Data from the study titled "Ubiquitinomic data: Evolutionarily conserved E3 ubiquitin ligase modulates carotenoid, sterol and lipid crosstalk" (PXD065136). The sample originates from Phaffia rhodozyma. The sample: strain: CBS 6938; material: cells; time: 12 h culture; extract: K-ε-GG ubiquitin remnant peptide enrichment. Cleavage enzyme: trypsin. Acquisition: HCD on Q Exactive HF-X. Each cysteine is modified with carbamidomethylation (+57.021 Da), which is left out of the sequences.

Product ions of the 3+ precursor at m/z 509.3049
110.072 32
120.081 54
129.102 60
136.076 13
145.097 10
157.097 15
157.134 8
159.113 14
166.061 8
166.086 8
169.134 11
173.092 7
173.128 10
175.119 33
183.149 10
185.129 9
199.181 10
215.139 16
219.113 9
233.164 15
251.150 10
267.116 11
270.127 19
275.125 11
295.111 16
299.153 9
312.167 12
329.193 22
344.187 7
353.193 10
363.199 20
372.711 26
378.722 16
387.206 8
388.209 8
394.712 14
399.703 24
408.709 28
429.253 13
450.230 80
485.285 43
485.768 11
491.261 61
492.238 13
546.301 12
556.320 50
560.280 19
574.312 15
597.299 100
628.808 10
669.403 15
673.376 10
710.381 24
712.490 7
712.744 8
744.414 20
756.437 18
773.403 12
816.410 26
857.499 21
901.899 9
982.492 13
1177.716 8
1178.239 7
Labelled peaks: y1 +R 175.119, y3 +PG 329.193, y5 +GV 485.285, y6 +A 556.320, y7 +L 669.403, b5 574.312, b6 +V 673.376, b7 +A 744.414, b7++ 372.711, b8 +L 857.499, b8++ 429.253, y3-NH3 312.167, a2 159.113, internal LHH 388.209, immonium H 110.072
First choice: SVLHHVALLAGVPGR - near certain, 99%
PTMs: none; Formula: C69H116N22O17; Theoretical neutral mass: 1524.8889 Da; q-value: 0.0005; From protein: Transcription regulator HTH, APSES-type DNA-binding domain (A0A0F7SHW4); Location: 676-690; Taxon: Phaffia rhodozyma; Precursor neutral mass: 1524.893 Da; Stretches of unproven order: S1-H5, G11-V12, P13-G14